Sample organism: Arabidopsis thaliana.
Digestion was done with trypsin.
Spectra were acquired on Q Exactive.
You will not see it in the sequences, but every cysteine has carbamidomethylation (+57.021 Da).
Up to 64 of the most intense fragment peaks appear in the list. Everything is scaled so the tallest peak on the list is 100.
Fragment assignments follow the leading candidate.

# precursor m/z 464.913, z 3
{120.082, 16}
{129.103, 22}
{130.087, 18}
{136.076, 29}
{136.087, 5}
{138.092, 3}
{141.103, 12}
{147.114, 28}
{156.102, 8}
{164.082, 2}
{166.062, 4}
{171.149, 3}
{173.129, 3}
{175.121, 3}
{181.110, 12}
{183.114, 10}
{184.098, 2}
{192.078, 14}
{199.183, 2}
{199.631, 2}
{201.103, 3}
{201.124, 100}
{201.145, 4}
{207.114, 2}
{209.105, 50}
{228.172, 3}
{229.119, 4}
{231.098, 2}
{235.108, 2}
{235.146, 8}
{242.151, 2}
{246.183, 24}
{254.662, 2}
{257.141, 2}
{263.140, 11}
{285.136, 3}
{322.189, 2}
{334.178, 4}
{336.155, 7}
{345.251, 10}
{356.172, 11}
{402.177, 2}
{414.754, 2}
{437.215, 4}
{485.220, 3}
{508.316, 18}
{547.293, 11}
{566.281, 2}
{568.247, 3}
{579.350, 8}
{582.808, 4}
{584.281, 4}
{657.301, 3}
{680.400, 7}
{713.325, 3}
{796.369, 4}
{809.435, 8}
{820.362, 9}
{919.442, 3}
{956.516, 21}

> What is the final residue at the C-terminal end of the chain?
K (lysine).

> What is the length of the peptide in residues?
Residue count: 12.

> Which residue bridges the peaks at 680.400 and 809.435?
The gap is 129.035, which matches glutamate (E), residue mass 129.043.

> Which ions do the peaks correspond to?
120.082 [imm. F] | 129.103 [y(1)-H2O] | 130.087 [y(1)-NH3] | 136.076 [imm. Y] | 147.114 [y(1)] | 173.129 [y(3)++] | 181.110 [internal-AH-CO] | 201.124 [a(2)] | 207.114 [internal-AY-CO] | 209.105 [internal-AH] | 228.172 [y(2)-H2O] | 229.119 [b(2)] | 231.098 [internal-ET] | 235.108 [internal-AY] | 235.146 [internal-YV-CO] | 246.183 [y(2)] | 254.662 [y(4)++] | 257.141 [internal-HF-CO] | 263.140 [internal-YV] | 285.136 [internal-HF] | 322.189 [internal-LAH] | 334.178 [internal-AYV] | 336.155 [internal-TAY] | 345.251 [y(3)] | 356.172 [internal-AHF] | 437.215 [b(4)] | 508.316 [y(4)] | 547.293 [y(9)++] | 566.281 [b(5)-H2O] | 579.350 [y(5)] | 582.808 [y(10)++] | 584.281 [b(5)] | 680.400 [y(6)] | 713.325 [b(6)] | 796.369 [b(7)-H2O] | 809.435 [y(7)] | 956.516 [y(8)]

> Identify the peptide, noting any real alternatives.
DLAHFETAYVVK (0.99)

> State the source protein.
Protein arginine N-methyltransferase 1.5 (PMRT15, Q8GWT4), residues 496 to 507 (other genes whose proteins hold it: 3).

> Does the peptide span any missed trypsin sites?
Zero missed sites.

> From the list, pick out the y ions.
y1, y2, y3, y4, y5, y6, y7, y8, y9 and y10.